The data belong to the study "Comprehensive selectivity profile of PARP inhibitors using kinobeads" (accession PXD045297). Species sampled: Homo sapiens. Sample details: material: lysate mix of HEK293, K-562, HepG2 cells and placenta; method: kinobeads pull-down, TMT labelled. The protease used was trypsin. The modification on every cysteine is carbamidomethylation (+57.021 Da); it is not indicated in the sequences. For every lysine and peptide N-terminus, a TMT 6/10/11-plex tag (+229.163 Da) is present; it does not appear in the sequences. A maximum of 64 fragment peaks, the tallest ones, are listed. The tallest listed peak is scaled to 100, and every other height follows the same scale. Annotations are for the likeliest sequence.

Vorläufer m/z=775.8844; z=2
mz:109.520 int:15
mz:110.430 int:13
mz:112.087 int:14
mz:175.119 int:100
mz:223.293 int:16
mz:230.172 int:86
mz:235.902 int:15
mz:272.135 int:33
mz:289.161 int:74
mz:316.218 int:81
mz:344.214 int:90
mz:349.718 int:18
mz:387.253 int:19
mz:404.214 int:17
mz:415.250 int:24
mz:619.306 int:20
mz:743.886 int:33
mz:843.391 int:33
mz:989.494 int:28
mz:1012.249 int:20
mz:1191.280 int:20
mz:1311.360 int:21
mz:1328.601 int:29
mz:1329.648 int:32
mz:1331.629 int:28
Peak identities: 175.119: y1 +R; 289.161: y2 +N; 344.214: b1 +N; 415.250: b2 +A; 619.306: b4 +M[Oxidation]G; 272.135: y2-NH3; 316.218: a1; 387.253: a2; 743.886: prec-CH4SO++; 112.087: imm(R-NH3); 230.172: tag ion
Top hit: NAM[Oxidation]GCQILENR
Conf.: 99%
Elemental formula: C59[13C]4H108N19[15N]O21S2; Share of listed intensity explained: 65%; Cleavages seen: 5 of 10; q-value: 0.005; Source protein: Tyrosine-protein kinase BTK (BTK, Q06187); Location: 161-171; Taxon: Homo sapiens; Precursor neutral mass: 1549.754 Da